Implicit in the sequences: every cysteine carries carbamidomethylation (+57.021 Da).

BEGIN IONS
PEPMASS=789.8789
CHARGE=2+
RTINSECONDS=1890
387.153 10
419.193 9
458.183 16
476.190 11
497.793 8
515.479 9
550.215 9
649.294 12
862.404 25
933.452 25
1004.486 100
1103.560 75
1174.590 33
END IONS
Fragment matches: 419.193 = y3 +DER; 649.294 = y5 +VM; 862.404 = y7 +NV; 933.452 = y8 +A; 1004.486 = y9 +A; 1103.560 = y10 +V; 1174.590 = y11 +A; 476.190 = b5; 387.153 = b4-H2O; 458.183 = b5-H2O
Candidate: SDTTAVAANVVMDER, confident, 99%
Mods: none; Theoretical neutral mass: 1577.7355 Da; Error: +4.9 ppm; Intensity explained: 93%; Backbone bonds with an ion: 7 of 14; Measured neutral mass: 1577.743 Da; Peptide ends: one end was not made by the enzyme

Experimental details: The biological source of the sample is Arabidopsis thaliana. The sample: strain: Col-0; time: 2.5 weeks growth; medium: soil, 16 hour photoperiod. Cleavage enzyme: trypsin. Recorded on Q Exactive.